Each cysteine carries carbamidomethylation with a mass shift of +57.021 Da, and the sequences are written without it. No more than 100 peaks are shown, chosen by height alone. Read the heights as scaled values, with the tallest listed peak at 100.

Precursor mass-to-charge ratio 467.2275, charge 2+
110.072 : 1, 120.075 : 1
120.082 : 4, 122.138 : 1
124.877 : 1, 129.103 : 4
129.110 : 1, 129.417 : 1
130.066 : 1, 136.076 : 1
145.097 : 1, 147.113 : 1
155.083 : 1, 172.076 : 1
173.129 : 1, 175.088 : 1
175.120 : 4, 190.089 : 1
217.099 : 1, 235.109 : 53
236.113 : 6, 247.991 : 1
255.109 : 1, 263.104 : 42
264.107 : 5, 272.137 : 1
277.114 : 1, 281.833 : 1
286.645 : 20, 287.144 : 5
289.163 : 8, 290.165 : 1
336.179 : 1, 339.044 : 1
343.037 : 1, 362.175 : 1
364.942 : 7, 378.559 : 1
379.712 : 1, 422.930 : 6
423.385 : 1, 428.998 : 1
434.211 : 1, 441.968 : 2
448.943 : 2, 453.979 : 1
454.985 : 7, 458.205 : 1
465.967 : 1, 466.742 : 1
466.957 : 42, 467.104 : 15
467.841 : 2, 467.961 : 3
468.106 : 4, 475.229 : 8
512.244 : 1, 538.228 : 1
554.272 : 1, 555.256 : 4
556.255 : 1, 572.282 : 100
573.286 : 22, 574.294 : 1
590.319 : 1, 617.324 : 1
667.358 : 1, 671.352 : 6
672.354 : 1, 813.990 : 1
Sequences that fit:
#1 DFVPGENR	secure
Modified residues: none; Molecular formula: C40H60N12O14; Mass error: +5.6 ppm; Share of listed intensity explained: 71%; Cleavages seen: 5 of 7; Protein: Toll-like receptor 5 (TLR5, O60602); Position in protein: 733-740; Protein's organism: Homo sapiens; Measured neutral mass: 932.440 Da; Order taken from the database: D1-F2, G5-E6
Interpreted peaks: {"572.282": "y5", "235.109": "a2", "263.104": "b2", "573.286": "y5 iso1", "286.645": "y5^2", "475.229": "y4", "289.163": "y2", "671.352": "y6", "236.113": "a2 iso1", "264.107": "b2 iso1", "287.144": "y5^2 iso1", "120.082": "imm(F)", "555.256": "y5-NH3", "175.120": "y1", "574.294": "y5 iso2", "362.175": "b3", "672.354": "y6 iso1", "272.137": "y2-NH3", "554.272": "y5-H2O", "336.179": "y6^2", "556.255": "y5-NH3 iso1", "458.205": "y4-NH3", "290.165": "y2 iso1", "155.083": "PG internal"}

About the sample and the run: Organism(s): Homo sapiens. Digestion protease: trypsin. The experiment used HCD for fragmentation.